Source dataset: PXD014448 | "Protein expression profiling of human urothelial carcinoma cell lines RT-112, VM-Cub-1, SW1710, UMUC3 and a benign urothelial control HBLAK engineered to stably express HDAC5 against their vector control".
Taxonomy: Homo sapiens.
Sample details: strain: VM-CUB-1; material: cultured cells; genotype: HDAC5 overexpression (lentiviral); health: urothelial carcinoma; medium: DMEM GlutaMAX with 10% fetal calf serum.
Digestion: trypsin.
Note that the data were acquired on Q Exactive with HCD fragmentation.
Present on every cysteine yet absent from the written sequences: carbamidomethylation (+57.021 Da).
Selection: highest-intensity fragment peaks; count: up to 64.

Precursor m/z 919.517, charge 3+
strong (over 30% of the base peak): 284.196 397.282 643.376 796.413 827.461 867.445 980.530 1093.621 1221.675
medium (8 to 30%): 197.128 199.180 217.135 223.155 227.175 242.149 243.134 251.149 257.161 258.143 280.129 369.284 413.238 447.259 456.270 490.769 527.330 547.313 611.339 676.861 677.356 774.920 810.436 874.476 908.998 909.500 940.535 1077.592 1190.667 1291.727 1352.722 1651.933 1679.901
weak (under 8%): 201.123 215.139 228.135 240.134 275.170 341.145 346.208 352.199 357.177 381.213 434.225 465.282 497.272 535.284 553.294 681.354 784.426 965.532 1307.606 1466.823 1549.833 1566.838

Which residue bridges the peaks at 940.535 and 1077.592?
The gap equals 137.057 and corresponds to histidine (H), which has a residue mass of 137.059.

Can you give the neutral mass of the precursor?
2755.529 Da, calculated as (m/z − 1.00728) × 3.

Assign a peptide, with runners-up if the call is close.
RWLPAGDALLQMITIHLPSPVTAQK (confidence 99%)

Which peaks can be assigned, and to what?
827.461 [y8] | 980.530 [b9] | 867.445 [b8] | 1093.621 [b10] | 796.413 [b7] | 643.376 [y6] | 1221.675 [b11] | 547.313 [b10 2+] | 251.149 [int. IH] | 1679.901 [b15] | 909.500 [b16 2+ iso1] | 940.535 [y9] | 1077.592 [y10] | 447.259 [y4] | 258.143 [y2-NH3] | 1291.727 [y12] | 908.998 [b16 2+] | 774.920 [b14-H2O 2+] | 242.149 [int. LQ] | 490.769 [b9 2+] | 227.175 [int. LL] | 223.155 [int. IH-CO] | 1651.933 [a15] | 611.339 [b11 2+] | 456.270 [b3] | 197.128 [int. PV] | 1352.722 [b12] | 810.436 [y8-NH3] | 677.356 [b12 2+ iso1] | 199.180 [int. LL-CO] | 676.861 [b12 2+] | 257.161 [y2-H2O] | 1190.667 [y11] | 413.238 [int. DALL] | 201.123 [int. VT] | 341.145 [int. PAGD] | 357.177 [int. GDAL] | 434.225 [b8 2+] | 1566.838 [b14] | 215.139 [int. IT] | 346.208 [y3] | 275.170 [y2] | 381.213 [int. PSPV] | 1549.833 [b14-NH3] | 352.199 [int. TIH] | 965.532 [b17 2+] | 497.272 [int. PVTAQ] | 465.282 [int. ITIH] | 553.294 [int. PSPVTA]